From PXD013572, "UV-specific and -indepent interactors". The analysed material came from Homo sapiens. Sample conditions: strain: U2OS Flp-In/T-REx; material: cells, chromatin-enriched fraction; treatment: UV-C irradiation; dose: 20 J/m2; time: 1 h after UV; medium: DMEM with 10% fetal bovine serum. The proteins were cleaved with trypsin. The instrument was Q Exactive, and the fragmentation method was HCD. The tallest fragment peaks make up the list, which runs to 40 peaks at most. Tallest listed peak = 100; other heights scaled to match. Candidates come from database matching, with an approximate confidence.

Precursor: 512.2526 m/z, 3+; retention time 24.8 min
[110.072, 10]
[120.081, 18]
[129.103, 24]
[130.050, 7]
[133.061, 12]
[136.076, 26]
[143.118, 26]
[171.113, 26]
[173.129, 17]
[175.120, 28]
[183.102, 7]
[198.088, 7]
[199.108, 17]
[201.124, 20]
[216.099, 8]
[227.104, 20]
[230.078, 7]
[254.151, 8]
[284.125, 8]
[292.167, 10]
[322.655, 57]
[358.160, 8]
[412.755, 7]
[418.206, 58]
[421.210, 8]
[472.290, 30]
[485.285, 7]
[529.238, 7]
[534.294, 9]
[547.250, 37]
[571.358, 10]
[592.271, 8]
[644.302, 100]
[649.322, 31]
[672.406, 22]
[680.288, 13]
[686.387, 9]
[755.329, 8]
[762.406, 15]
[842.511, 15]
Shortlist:
1) YKELDIEPEGGER [near certain]
Error: +3.2 ppm
Matched intensity: 59%
Bond coverage: 9 of 12
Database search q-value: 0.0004
Protein match: UV-stimulated scaffold protein A (UVSSA, Q2YD98)
Position in protein: 378-390
Neutral mass: 1533.736 Da
Fragment ions:
[110.072, 10] n/a
[120.081, 18] n/a
[129.103, 24] n/a
[130.050, 7] n/a
[133.061, 12] n/a
[136.076, 26] immonium Y
[143.118, 26] n/a
[171.113, 26] n/a
[173.129, 17] n/a
[175.120, 28] y1
[183.102, 7] n/a
[198.088, 7] n/a
[199.108, 17] int. EP-CO
[201.124, 20] n/a
[216.099, 8] n/a
[227.104, 20] int. EP
[230.078, 7] n/a
[254.151, 8] n/a
[284.125, 8] int. PEG
[292.167, 10] b2
[322.655, 57] y6^2
[358.160, 8] int. ELD
[412.755, 7] n/a
[418.206, 58] y4
[421.210, 8] b3
[472.290, 30] n/a
[485.285, 7] n/a
[529.238, 7] y5-H2O
[534.294, 9] b4
[547.250, 37] y5
[571.358, 10] n/a
[592.271, 8] n/a
[644.302, 100] y6
[649.322, 31] b5
[672.406, 22] n/a
[680.288, 13] n/a
[686.387, 9] n/a
[755.329, 8] y7-H2O
[762.406, 15] b6
[842.511, 15] n/a